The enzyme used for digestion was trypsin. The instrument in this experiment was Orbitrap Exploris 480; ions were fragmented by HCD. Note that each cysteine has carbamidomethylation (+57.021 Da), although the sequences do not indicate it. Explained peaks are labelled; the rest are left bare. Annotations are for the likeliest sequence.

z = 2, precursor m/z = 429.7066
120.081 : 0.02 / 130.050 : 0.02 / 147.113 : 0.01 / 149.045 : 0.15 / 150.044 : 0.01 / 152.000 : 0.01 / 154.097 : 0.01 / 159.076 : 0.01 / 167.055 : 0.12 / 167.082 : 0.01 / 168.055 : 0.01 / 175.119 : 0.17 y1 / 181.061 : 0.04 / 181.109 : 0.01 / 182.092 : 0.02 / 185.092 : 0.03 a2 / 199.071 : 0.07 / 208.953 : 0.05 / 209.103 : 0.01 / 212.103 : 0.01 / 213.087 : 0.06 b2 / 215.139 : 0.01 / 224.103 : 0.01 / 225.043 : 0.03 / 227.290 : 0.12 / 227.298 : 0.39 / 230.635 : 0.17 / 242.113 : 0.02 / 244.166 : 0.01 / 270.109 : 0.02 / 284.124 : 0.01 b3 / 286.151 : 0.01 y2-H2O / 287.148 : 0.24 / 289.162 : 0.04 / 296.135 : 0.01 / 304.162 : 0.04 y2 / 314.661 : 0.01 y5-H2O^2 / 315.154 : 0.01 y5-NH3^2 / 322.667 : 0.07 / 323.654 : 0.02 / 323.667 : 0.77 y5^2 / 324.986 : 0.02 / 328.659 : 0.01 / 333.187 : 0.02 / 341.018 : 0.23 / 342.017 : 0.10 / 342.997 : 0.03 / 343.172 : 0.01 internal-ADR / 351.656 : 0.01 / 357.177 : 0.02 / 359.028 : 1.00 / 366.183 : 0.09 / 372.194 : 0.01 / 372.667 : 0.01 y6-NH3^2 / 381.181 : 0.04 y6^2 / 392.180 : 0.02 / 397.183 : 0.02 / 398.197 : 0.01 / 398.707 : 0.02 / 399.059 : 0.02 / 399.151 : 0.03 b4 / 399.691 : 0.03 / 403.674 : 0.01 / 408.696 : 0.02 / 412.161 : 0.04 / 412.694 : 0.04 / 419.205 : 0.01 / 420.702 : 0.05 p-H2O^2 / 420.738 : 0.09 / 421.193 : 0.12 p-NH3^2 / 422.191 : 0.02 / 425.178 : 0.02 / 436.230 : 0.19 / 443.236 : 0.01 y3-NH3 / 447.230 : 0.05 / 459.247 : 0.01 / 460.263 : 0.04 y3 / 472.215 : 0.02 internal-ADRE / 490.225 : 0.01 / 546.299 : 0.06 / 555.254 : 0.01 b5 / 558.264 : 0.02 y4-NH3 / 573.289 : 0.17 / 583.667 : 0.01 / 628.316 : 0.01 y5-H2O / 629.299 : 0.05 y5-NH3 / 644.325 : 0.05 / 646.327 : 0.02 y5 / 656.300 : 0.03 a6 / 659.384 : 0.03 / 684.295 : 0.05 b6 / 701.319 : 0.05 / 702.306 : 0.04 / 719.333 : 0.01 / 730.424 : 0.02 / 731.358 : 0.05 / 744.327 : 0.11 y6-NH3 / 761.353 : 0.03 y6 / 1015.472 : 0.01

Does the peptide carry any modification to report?
No.

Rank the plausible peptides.
PDADRER [firm, 99%]

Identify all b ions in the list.
b2, b3, b4, b5 and b6.

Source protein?
Alpha-actinin-4 (ACTN4, O43707), residues 578 to 584.